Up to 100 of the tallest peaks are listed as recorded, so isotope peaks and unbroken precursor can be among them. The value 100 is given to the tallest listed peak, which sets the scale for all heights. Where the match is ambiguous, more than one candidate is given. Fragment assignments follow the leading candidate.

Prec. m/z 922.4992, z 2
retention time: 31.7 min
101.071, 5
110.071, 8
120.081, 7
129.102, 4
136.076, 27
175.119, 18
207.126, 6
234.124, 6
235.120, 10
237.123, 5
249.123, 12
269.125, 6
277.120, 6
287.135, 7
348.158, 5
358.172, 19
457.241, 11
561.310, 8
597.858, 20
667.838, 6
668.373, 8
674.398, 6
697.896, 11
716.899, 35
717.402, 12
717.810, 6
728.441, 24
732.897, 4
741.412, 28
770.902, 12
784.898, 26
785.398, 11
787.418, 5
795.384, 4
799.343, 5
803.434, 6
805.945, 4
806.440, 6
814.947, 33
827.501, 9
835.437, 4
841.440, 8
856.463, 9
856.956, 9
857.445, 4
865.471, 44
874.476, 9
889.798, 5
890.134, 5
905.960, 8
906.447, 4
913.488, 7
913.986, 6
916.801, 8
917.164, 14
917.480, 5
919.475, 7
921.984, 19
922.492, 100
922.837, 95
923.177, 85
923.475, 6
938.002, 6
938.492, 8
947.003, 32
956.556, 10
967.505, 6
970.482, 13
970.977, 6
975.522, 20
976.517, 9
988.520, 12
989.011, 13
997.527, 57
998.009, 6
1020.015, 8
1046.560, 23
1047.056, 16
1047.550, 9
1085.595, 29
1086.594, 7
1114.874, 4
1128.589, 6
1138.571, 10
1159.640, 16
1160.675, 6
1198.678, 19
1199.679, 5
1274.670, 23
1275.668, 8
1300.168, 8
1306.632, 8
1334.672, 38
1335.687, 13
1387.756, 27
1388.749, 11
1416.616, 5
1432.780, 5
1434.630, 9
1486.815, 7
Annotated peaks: 561.310 (y5), 674.398 (y6 +I), 803.434 (y7 +E), 874.476 (y8 +A), 975.522 (y9 +T), 1046.560 (y10 +A), 1159.640 (y11 +L), 1274.670 (y12 +D), 1387.756 (y13 +L), 1486.815 (y14 +V), 287.135 (b3 +GTQ), 358.172 (b4 +A), 457.241 (b5 +V), 129.102 (y1-H2O), 856.463 (y8-H2O), 857.445 (y8-NH3), 269.125 (b3-H2O), 913.488 (prec-H2O(2+)), 922.492 (prec(2+)), 101.071 (immonium Q), 913.986 (prec-H2O(2+) M+1), 1275.668 (y12 M+1), 1388.749 (y13 M+1)
Top candidate: GTQAVLDLATAEIGNSRK (0.99)
Modified residues: none | Formula: C77H134N24O28 | Error: +2.1 ppm | Stretches of unproven order: G1-Q3, G14-K18

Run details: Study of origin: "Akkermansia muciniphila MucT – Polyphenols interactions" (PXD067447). This sample is of Akkermansia muciniphila ATCC BAA-835 origin. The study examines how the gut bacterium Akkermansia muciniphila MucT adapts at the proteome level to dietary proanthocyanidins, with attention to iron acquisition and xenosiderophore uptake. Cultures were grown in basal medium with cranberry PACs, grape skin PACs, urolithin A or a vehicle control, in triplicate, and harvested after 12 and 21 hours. Recorded for this sample: strain: MucT (ATCC BAA-835); material: cells; medium: basal medium; treatment: vehicle control; time: 21 h. The enzyme used for digestion was trypsin. MS2 spectra: HCD, acquired on Orbitrap Exploris 480.